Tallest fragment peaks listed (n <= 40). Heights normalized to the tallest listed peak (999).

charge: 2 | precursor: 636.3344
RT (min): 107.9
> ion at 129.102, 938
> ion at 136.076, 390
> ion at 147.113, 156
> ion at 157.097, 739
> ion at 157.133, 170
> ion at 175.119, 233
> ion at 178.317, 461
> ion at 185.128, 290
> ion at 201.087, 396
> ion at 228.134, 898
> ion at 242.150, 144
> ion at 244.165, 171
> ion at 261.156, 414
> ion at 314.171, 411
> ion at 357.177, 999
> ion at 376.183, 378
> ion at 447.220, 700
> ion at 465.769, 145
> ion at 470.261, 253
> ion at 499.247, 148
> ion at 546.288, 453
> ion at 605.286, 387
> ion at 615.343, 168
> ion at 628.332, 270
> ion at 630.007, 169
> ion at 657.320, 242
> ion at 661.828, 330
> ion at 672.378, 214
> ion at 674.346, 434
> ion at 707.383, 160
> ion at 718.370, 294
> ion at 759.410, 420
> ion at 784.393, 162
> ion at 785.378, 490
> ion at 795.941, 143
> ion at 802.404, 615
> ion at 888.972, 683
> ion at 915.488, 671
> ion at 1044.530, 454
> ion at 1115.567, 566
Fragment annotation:
y1 +K: 147.113
y2 +N: 261.156
y3 +D: 376.183
y4 +A: 447.220
y5 +V: 546.288
y6 +Q: 674.346
y7 +Q: 802.404
y8 +L: 915.488
y9 +E: 1044.530
y10 +A: 1115.567
b1 +(+43.01)-L: 157.097
b2 +A: 228.134
b3 +E: 357.177
b4 +L: 470.261
y6-NH3: 657.320
y7-H2O: 784.393
y7-NH3: 785.378
a1: 129.102
int AE: 201.087
int LQ: 242.150
int AEL: 314.171
int ELQQ: 499.247
Potential peptides:
1. (+43.01)-LAELQQVADNK [90%]
Error: +2.0 ppm | Share of listed intensity explained: 68% | Order not fixed by the main ion series: none

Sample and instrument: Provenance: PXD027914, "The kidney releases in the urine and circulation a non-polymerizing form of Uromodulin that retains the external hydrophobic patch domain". Recorded for this sample: organism: Homo sapiens; method: Orbitrap Fusion Lumos, trypsin digest, EThcD. The enzyme used for digestion was trypsin. Spectra were acquired by HCD fragmentation.